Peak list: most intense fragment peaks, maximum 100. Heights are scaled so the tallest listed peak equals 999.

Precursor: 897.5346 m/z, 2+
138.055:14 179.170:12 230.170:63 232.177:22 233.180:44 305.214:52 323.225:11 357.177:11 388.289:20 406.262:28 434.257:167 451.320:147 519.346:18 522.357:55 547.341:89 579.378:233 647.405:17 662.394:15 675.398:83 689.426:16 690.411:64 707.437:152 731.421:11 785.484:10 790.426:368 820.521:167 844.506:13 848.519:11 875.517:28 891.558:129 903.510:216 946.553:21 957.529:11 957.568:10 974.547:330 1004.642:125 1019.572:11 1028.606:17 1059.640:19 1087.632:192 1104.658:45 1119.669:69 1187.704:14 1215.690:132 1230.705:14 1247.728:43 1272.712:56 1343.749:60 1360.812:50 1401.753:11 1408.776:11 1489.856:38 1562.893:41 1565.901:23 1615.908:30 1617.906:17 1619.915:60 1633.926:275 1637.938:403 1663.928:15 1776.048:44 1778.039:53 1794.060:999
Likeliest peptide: (tmtpro)-ELQDLALQGAK(tmtpro)
How sure: 0.99
Competing matches: none in contention
Molecular formula: C67[13C]14H138N16[15N]4O24
Calculated monoisotopic mass: 1793.0544 Da
Mass error: +0.1 ppm
Intensity explained: 75%
Precursor neutral mass: 1793.055 Da
Fragment assignments:
305.214  intact tag
357.177  LQD internal
406.262  a1
434.257  b1
451.320  y1
519.346  a2
522.357  y2
547.341  b2
579.378  y3
647.405  a3
675.398  b3
689.426  y4-H2O
690.411  y4-NH3
707.437  y4
790.426  b4
820.521  y5
875.517  a5
891.558  y6
903.510  b5
946.553  a6
957.529  b6-NH3
974.547  b6
1004.642  y7
1059.640  a7
1087.632  b7
1119.669  y8
1215.690  b8
1230.705  y9-NH3
1247.728  y9
1272.712  b9
1343.749  b10
1360.812  y10
1794.060  precursor

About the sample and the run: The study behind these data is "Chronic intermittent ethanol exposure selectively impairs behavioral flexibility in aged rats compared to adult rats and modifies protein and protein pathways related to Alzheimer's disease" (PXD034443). Taxon: Rattus norvegicus. Recorded for this sample: material: hippocampus; time: aged (70 weeks old at start); tmt mix: ethanol gavage and water gavage rats; fraction: 2. Digestion enzyme: trypsin. The mass spectrometer used for acquisition was Q Exactive HF.